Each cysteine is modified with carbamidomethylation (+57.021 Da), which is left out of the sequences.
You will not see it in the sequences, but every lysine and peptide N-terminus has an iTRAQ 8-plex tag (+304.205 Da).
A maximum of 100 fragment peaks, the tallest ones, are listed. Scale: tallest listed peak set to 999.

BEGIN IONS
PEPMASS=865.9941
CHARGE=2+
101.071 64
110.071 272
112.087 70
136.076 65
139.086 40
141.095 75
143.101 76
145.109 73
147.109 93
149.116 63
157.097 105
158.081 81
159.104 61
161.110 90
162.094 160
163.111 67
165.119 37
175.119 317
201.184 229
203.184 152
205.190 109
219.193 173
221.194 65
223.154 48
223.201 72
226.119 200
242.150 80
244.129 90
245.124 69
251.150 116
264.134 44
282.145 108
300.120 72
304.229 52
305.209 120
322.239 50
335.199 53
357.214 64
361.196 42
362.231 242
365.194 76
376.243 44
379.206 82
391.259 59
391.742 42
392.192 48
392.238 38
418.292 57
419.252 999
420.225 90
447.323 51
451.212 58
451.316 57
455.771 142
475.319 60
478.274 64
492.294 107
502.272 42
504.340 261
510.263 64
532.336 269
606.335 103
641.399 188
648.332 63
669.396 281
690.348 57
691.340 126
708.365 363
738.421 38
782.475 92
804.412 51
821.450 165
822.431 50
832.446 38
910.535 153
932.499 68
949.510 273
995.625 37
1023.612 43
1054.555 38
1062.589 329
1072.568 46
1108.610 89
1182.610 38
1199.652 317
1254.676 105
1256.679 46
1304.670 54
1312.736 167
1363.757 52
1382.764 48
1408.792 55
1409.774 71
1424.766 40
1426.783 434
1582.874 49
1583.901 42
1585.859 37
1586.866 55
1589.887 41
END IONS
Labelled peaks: y1 +R 175.119, y4 +TFS 510.263, y6 +PT 708.365, y7 +L 821.450, y8 +Q 949.510, y9 +L 1062.589, y10 +H 1199.652, y11 +L 1312.736, b1 +N 419.252, b2 +L 532.336, b3 +H 669.396, b4 +L 782.475, b5 +Q 910.535, b6 +L 1023.612, y2-NH3 245.124, y3-NH3 392.192, y6-H2O 690.348, y6-NH3 691.340, y7-NH3 804.412, y8-NH3 932.499, y10-NH3 1182.610, a1 391.259, a2 504.340, a3 641.399, a6 995.625, int LH-CO 223.154, int LQ 242.150, int LH 251.150, int HLQ 379.206, int LHLQ 492.294, imm. Q 101.071, imm. H 110.071, imm. R-NH3 112.087, tag ion 305.209
Candidates, best first:
1. NLHLQLPTTFSR	almost certain, 99%
Modifications: only the fixed ones | Calculated mass: 1729.9782 Da | Error: -2.6 ppm | Share of listed intensity explained: 52% | Protein: mannose-6-phosphate isomerase (PMI1, B7FTI5) | Protein positions: 465-476 | Protein's organism: Phaeodactylum tricornutum | Neutral mass: 1729.974 Da | Stretches of unproven order: P7-T8, T9-S11

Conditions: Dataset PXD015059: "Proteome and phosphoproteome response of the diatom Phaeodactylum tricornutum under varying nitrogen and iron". The biological material was derived from Phaeodactylum tricornutum. Recorded for this sample: material: cells. Digestion enzyme: trypsin. What were the spectra measured on? LTQ Orbitrap Velos.